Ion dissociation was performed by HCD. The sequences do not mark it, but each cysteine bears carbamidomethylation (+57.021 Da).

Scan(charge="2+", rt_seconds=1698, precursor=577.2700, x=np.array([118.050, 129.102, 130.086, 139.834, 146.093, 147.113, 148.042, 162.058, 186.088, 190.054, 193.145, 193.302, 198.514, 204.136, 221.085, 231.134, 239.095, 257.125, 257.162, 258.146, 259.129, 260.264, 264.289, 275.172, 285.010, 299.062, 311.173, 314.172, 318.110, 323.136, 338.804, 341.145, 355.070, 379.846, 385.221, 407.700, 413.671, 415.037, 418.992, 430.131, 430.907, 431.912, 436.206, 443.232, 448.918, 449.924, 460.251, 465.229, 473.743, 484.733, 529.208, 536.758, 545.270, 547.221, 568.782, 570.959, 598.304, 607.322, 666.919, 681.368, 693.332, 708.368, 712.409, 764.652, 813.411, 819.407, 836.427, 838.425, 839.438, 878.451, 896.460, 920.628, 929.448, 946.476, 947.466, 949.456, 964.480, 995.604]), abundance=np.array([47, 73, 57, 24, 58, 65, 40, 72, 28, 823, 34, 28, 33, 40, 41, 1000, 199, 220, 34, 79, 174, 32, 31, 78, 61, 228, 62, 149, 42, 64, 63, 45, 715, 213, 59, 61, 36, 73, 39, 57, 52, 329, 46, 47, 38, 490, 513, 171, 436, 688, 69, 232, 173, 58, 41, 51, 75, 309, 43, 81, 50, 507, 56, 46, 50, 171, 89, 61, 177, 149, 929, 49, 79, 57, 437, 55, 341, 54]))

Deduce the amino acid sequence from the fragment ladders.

Precursor (2+) at m/z 577.2700: neutral mass 1152.525 Da.

The y-ion series, read from the C-terminus, with a start of 19.018 (water plus a proton):
y1 147.113: +128.095 = K
y2 275.172: +128.059 = Q
y4 460.251: +185.079 = possibly A + N, or G + Q (order not shown)
y5 607.322: +147.071 = F
y6 708.368: +101.046 = T
y7 836.427: +128.059 = Q
y8 964.480: +128.053 = Q
Last y ion to whole peptide (MH+): 189.05 = M(+15.99) with the terminal +42.01

b series read N-terminus first; origin at a proton (1.007):
b1 190.054: +189.047 = M(+15.99) with the terminal +42.01
b2 318.110: +128.056 = Q
b4 547.221: +229.111 = possibly Q + T (order not shown)

That gives [Acetyl]-M[Oxidation]QQTF{185.079}QK; these steps do not settle the rest.

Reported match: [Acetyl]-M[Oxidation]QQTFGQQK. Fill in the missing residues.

185.079 Da is GQ, whose residues add up to 185.080.
Peptide mass: 1152.523 Da (calculated).

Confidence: 99%
Peak assignments: 129.102 -> y1-18; 130.086 -> y1-17; 147.113 -> y1; 162.058 -> a1; 190.054 -> b1; 257.162 -> y2-18; 258.146 -> y2-17; 275.172 -> y2; 318.110 -> b2; 385.221 -> y3-18; 460.251 -> y4; 473.743 -> y8-18(2+); 529.208 -> b4-18; 545.270 -> parent-64(2+); 547.221 -> b4; 607.322 -> y5; 708.368 -> y6; 819.407 -> y7-17; 836.427 -> y7; 946.476 -> y8-18; 947.466 -> y8-17; 964.480 -> y8